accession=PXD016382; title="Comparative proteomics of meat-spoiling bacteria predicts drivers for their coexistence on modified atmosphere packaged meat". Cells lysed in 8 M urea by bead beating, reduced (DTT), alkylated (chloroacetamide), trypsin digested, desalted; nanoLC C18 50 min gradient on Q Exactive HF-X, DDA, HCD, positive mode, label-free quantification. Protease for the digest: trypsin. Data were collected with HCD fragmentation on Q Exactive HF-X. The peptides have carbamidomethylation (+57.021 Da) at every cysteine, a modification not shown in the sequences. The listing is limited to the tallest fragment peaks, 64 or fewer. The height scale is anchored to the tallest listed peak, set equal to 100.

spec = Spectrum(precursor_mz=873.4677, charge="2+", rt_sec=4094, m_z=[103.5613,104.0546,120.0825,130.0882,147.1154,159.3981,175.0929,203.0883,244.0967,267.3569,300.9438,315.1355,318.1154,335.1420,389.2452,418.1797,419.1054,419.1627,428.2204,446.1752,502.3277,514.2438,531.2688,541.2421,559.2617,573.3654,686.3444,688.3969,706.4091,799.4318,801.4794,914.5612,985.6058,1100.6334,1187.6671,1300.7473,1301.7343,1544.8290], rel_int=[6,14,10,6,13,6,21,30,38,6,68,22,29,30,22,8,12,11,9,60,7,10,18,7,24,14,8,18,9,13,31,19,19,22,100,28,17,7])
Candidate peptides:
1) MADQISDAILDAILEK 0.99
PTMs: none | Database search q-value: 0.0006 | Protein: S-adenosylmethionine synthase (metK, A0A1D2LKG8) | Protein's organism: Brochothrix thermosphacta | Order taken from the database: M1-A2, L14-E15
Fragment ions: 104.0546 is immonium M, 130.0882 is y1-NH3, 147.1154 is y1, 175.0929 is a2, 203.0883 is b2, 244.0967 is int DQ, 315.1355 is int ADQ, 318.1154 is b3, 389.2452 is y3, 418.1797 is a4, 428.2204 is int ADQI, 446.1752 is b4, 502.3277 is y4, 531.2688 is a5, 541.2421 is b5-H2O, 559.2617 is b5, 573.3654 is y5, 688.3969 is y6, 799.4318 is y15-NH3(2+), 801.4794 is y7, 914.5612 is y8, 985.6058 is y9, 1100.6334 is y10, 1187.6671 is y11, 1300.7473 is y12